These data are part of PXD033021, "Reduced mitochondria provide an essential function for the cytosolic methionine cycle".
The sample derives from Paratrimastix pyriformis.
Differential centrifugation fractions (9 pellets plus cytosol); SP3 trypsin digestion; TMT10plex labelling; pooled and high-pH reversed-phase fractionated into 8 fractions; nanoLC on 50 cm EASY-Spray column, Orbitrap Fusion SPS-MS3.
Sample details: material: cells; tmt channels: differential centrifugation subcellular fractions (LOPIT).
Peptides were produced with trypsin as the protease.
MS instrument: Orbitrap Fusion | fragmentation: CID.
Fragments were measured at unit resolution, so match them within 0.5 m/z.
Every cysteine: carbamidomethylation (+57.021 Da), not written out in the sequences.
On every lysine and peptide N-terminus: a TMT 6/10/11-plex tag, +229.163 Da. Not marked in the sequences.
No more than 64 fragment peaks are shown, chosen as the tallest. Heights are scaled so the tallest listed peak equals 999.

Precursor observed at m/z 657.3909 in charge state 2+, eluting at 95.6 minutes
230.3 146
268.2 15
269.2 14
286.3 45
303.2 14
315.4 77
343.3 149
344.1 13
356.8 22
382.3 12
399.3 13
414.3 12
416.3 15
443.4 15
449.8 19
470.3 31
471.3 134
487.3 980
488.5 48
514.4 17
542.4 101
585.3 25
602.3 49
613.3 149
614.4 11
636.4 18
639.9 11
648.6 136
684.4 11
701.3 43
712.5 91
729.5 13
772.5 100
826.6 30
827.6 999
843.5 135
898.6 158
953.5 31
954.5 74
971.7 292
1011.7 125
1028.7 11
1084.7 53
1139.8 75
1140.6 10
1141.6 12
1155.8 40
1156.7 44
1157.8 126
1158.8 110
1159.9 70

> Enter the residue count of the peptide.
Length: 10 residues.

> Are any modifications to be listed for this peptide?
No, none to report.

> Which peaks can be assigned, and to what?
{"y2-NH3": 286.3, "y2": 303.2, "a1": 315.4, "b1": 343.3, "y3": 416.3, "a2": 443.4, "y4-NH3": 470.3, "b2": 471.3, "y4": 487.3, "y4+i": 488.5, "a3": 514.4, "b3": 542.4, "y5": 602.3, "b4": 613.3, "b4+i": 614.4, "p-H2O(2+)": 648.6, "y6": 701.3, "b5": 712.5, "y7": 772.5, "y8-NH3": 826.6, "b6": 827.6, "y8": 843.5, "b7": 898.6, "y9-H2O": 953.5, "y9-NH3": 954.5, "y9": 971.7, "b8": 1011.7, "b9": 1139.8, "b9+i": 1140.6}

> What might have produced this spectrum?
IQAAVDALQR
Assignment confidence: near certain

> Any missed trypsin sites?
None present.

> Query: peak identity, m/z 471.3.
m/z 471.3 corresponds to b2, i.e. the first 2 residues (IQ), charge 1+.